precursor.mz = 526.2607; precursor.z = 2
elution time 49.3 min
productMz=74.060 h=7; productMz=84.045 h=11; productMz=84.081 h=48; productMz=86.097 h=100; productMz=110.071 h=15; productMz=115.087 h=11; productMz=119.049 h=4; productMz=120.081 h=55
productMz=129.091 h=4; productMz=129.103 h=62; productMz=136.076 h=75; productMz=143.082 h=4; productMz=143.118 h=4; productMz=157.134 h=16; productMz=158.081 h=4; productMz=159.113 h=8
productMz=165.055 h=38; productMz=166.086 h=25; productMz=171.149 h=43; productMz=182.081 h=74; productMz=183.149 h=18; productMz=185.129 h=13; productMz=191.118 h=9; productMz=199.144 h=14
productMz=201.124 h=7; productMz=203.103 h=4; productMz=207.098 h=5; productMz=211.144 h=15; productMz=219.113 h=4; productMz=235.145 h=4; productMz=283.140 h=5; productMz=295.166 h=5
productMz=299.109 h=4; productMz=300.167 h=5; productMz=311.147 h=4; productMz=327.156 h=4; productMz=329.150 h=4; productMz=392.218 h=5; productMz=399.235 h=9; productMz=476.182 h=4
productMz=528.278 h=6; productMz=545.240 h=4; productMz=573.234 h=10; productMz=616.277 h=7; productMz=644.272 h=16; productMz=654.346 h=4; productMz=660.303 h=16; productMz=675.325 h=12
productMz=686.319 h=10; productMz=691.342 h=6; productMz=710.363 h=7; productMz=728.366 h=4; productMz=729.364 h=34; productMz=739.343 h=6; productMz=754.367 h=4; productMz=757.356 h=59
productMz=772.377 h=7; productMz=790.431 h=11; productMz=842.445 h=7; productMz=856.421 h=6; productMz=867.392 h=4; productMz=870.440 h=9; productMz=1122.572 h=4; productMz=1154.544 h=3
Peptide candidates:
- IAKEDCPLY [95%]
PTMs: none
Theoretical neutral mass: 1050.5056 Da
Protein's organism: Homo sapiens
Neutral mass: 1050.507 Da
Order taken from the database: I1-A2, K3-C6
Annotation: 84.045 imm. E-H2O | 84.081 imm. K-NH3 | 86.097 imm. L/I | 136.076 imm. Y | 157.134 a2+ | 182.081 y1+ | 185.129 b2+ | 295.166 y2+ | 392.218 y3+ | 476.182 internal-KEDC | 660.303 b6+ | 729.364 a7+ | 739.343 b7-H2O+ | 757.356 b7+ | 842.445 a8+ | 867.392 y7+ | 870.440 b8+

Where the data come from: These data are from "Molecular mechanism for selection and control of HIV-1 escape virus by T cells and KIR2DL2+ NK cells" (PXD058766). The study covers Homo sapiens and Human immunodeficiency virus 1. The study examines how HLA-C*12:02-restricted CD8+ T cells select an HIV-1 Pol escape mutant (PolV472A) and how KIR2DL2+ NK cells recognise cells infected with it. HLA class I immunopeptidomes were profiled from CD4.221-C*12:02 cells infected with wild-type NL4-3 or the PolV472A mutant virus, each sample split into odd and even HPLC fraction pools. No protease was used to prepare these peptides. Instrument of acquisition: Q Exactive HF.